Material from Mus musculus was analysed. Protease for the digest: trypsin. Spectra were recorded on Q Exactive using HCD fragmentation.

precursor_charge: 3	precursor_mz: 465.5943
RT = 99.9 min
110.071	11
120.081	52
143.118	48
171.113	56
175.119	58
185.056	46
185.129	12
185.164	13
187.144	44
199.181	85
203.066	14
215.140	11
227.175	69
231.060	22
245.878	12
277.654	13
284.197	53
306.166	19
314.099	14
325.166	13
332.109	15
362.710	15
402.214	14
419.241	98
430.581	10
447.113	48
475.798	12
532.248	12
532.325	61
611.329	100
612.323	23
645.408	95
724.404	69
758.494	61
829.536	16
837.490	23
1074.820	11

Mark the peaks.
110.071 is imm H, 175.119 is y1, 203.066 is a2, 231.060 is b2, 277.654 is y4++, 306.166 is y5++, 314.099 is b3-H2O, 332.109 is b3, 362.710 is y6++, 475.798 is y8++, 532.325 is y9++, 611.329 is y5, 724.404 is y6, 837.490 is y7

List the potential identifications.
DDTLLLIGHLER
Confidence: 99%
Other candidates: none found
Probably co-isolated: VAIIIPFR (2+, m/z 464.80): 171.113 is b2, 284.197 is b3, 419.241 is y3, 645.408 is y5, 758.494 is y6